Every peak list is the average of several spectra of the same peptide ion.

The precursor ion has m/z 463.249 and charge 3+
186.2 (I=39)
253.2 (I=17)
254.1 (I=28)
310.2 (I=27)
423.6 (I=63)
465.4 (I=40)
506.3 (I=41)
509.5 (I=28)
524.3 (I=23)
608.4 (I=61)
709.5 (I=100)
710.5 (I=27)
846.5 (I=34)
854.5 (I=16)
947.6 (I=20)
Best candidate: QAAGLTHTFGSIGK
Certainty: 90%
Competing matches: n/a
Modified residues: none; Molecular formula: C61H98N18O19; Cleavages seen: 4 of 13; Residues whose order the peaks leave open: Q1-L5, F9-K14
Ion assignments: 709.5 -> y7; 423.6 -> y8^2; 608.4 -> y6; 465.4 -> y9-H2O^2; 186.2 -> y2-H2O; 846.5 -> y8; 254.1 -> b3-NH3; 710.5 -> y7 isotope; 310.2 -> b4-H2O; 524.3 -> b6-H2O; 947.6 -> y9; 253.2 -> b3-H2O

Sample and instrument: The sample was prepared from Zea mays. The data were collected using HCD fragmentation. Fragment tolerance: 0.5 m/z.